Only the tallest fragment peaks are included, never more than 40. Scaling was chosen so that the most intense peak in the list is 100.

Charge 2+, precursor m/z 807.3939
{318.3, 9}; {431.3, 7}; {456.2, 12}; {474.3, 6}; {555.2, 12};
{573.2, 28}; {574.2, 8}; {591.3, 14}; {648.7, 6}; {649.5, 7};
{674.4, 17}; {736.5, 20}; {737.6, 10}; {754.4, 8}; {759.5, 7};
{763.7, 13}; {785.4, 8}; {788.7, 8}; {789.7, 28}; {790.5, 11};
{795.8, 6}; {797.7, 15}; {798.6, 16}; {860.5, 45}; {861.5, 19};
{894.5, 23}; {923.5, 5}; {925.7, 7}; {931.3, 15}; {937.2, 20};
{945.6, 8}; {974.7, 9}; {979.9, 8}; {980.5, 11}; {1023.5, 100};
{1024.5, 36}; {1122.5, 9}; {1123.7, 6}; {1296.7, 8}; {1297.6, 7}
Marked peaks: 318.3 = y3 +GNK | 431.3 = y4 +I | 674.4 = y7 +GSV | 860.5 = y9 +GE | 1023.5 = y10 +Y | 1122.5 = y11 +V | 591.3 = b5 | 754.4 = b6 +Y | 1296.7 = b12 | 785.4 = y8-H2O | 474.3 = b4-H2O | 573.2 = b5-H2O | 736.5 = b6-H2O | 923.5 = b8-NH3 | 980.5 = b9-NH3 | 798.6 = prec-H2O 2+ | 737.6 = b6-H2O M+1 | 861.5 = y9 M+1 | 1024.5 = y10 M+1 | 1123.7 = y11 M+1 | 1297.6 = b12 M+1
Assignment: EFNTVYGEGSVIGNK - 0.90
Mass error: -0.0 ppm; Share of listed intensity explained: 63%; Bonds covered: 6 of 14; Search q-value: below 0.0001; Order taken from the database: E1-T4, G7-E8, G9-V11, G13-K15

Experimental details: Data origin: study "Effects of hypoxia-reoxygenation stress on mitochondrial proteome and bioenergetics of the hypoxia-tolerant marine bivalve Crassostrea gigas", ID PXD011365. Sampled organism(s): Magallana gigas. Sample conditions: material: gill mitochondria; extract: phosphoprotein-enriched mitochondrial proteins. The proteins underwent trypsin digestion. The fragment scans are low resolution (about ±0.5 m/z).